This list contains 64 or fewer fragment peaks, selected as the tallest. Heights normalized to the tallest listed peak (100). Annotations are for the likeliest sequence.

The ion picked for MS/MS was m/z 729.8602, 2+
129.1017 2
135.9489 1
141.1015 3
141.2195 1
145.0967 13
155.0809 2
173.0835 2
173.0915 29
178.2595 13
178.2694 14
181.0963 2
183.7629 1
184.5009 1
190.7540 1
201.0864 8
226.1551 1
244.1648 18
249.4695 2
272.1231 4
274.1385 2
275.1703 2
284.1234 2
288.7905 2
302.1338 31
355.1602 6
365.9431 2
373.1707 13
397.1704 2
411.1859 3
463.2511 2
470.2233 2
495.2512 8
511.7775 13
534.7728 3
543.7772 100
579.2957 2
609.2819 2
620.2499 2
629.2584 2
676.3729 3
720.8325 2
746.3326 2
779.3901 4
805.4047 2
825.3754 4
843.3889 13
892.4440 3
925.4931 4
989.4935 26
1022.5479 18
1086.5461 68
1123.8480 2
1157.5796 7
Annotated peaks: [(129.1017, "y1-H2O"), (145.0967, "a2"), (155.0809, "b2-H2O"), (173.0915, "b2"), (201.0864, "int AE"), (226.1551, "y2-H2O"), (244.1648, "y2"), (272.1231, "int AEA"), (274.1385, "a3"), (284.1234, "b3-H2O"), (302.1338, "b3"), (355.1602, "b4-H2O"), (373.1707, "b4"), (411.1859, "int PPSE"), (463.2511, "y9-CH4SO^2"), (470.2233, "b5"), (495.2512, "y9^2"), (511.7775, "y10-CH4SO^2"), (534.7728, "y10-H2O^2"), (543.7772, "y10^2"), (579.2957, "y11^2"), (629.2584, "int PPSEAM(+15.99)"), (676.3729, "y6"), (805.4047, "y7"), (892.4440, "y8"), (925.4931, "y9-CH4SO"), (989.4935, "y9"), (1022.5479, "y10-CH4SO"), (1086.5461, "y10"), (1157.5796, "y11")]
Matches:
1. TAEAPPSEAM(+15.99)TLPK (very high)
Molecular formula: C62H103N15O23S | Calculated mass: 1457.7072 Da | Precursor mass error: -0.9 ppm | Matched intensity: 83% | Backbone bonds with an ion: 8 of 13 | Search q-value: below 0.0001 | Protein match: Microtubule-associated protein (MAP2, A0A8I5R684) | Protein positions: 461-474 | Observed mass: 1457.706 Da

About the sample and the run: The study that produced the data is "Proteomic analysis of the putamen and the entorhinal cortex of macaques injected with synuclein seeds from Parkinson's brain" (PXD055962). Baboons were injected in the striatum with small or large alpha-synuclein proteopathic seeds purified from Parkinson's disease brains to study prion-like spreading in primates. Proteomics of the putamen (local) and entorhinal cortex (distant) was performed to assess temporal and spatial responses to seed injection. Recorded for this sample: organism: Papio (baboon). Proteins were cut into peptides with trypsin. Fragmentation was carried out by HCD, with Orbitrap Fusion Lumos as the instrument.